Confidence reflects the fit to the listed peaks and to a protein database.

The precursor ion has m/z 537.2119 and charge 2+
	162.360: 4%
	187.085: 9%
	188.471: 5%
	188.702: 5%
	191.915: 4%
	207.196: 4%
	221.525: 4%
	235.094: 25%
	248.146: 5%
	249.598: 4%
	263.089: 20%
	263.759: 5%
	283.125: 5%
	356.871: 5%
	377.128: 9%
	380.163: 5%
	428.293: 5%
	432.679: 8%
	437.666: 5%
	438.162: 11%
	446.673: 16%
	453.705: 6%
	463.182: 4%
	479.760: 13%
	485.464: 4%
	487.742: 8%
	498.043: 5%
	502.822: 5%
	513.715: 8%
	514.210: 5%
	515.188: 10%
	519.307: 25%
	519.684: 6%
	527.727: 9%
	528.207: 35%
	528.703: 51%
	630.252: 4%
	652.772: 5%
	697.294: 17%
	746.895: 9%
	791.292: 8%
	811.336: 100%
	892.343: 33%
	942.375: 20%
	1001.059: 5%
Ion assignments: {"y2": 283.125, "y6": 697.294, "y7": 811.336, "y8": 942.375, "b2": 263.089, "b3": 377.128, "b7": 791.292, "b8": 892.343, "b8++": 446.673, "y8-NH3++": 463.182, "b8-H2O++": 437.666, "b8-NH3++": 438.162, "a2": 235.094, "precursor-H2O++": 528.207, "precursor-NH3++": 528.703}
Leading candidate: MMNGGHYTY (confidence 99%)
Modifications: none | Elemental formula: C46H64N12O14S2 | Mass error: -1.3 ppm | Bonds covered: 5 of 8 | From protein: Parkinson disease protein 7 (PARK7, Q99497) | Taxon: Homo sapiens | Measured neutral mass: 1072.409 Da

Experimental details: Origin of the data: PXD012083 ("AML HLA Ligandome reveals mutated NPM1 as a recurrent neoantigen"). Sample origin: Homo sapiens. Recorded for this sample: material: peripheral blood mononuclear cells; clinical group: acute myeloid leukemia; extract: HLA-bound peptides (immunoprecipitation). The experiment did not involve protease digestion of the sample. Tandem mass spectra were obtained by CID.